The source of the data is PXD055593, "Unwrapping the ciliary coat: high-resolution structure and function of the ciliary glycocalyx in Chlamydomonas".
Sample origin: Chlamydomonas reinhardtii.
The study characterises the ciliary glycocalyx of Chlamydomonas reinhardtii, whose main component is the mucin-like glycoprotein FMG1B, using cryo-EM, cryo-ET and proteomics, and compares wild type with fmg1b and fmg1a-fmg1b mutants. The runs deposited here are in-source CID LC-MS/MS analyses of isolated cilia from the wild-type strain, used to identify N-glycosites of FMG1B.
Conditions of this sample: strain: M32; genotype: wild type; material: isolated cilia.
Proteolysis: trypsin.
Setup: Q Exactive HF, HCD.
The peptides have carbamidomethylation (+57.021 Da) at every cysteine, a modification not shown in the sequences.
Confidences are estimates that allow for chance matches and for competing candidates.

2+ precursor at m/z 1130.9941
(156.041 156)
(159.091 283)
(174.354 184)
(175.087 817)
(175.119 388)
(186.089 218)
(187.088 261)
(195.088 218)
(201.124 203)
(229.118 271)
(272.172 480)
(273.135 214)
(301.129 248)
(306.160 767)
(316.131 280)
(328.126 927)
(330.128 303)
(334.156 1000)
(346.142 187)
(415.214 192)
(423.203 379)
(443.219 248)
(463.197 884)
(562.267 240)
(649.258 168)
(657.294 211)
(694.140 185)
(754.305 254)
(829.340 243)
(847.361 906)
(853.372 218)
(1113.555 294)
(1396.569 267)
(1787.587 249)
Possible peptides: {"FWEVVSDEHGIDPTGTYHGD": "probable, 90%"}
Modifications: none
Precursor mass error: +1.2 ppm
Explained intensity: 57%
Bonds covered: 6 of 19
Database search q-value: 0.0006
Organism: Chlamydomonas reinhardtii
Neutral mass: 2259.974 Da
Cleavage: one end was not made by the enzyme
Residues the ladder does not order: F1-W2, V5-D12, P13-T14, G15-Y17, H18-D20
Peak assignments: 328.126 y3, 649.258 y6, 847.361 y8, 334.156 b2, 463.197 b3, 562.267 b4, 306.160 a2, 195.088 internal HG, 201.124 internal EV-28, 229.118 internal EV, 273.135 internal YH-28, 301.129 internal YH, 316.131 internal WE, 423.203 internal HGID, 159.091 imm. W